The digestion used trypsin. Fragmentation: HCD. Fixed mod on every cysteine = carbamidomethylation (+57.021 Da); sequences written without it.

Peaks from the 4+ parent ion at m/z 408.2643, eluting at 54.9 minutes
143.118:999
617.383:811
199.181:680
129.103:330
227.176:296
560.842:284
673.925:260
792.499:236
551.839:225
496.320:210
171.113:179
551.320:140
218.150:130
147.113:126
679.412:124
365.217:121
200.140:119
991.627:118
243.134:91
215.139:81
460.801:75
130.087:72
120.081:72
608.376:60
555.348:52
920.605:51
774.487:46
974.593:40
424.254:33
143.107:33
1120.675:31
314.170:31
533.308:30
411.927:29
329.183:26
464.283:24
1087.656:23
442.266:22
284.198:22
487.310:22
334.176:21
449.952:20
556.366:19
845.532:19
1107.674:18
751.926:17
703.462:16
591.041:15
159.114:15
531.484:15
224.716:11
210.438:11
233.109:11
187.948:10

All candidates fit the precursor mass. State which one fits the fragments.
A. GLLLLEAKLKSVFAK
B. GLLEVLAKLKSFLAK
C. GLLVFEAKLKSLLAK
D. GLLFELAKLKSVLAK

Which one? A, GLLLLEAKLKSVFAK. The matched b and y ions number 18 for A, 6 for B, 6 for C and 6 for D.

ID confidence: 99%
Peak identities:
mz,ion
143.12,a2
617.38,y11^2
199.18,LL-28 internal
129.10,y1-18
227.18,LL internal
560.84,y10^2
673.93,y12^2
792.50,y7
551.84,y10-18^2
496.32,y9^2
171.11,b2
551.32,y5
218.15,y2
147.11,y1
679.41,y6
365.22,y3
200.14,y2-18
991.63,y9
243.13,LE internal
215.14,LE-28 internal
460.80,y8^2
130.09,y1-17
120.08,imm. F
608.38,y11-18^2
774.49,y7-18
1120.68,y10
314.17,LEA internal
533.31,y5-18
411.93,y11^3
329.18,EAK internal
464.28,y4
442.27,LEAK internal
284.20,b3
487.31,y13^3
334.18,SVF internal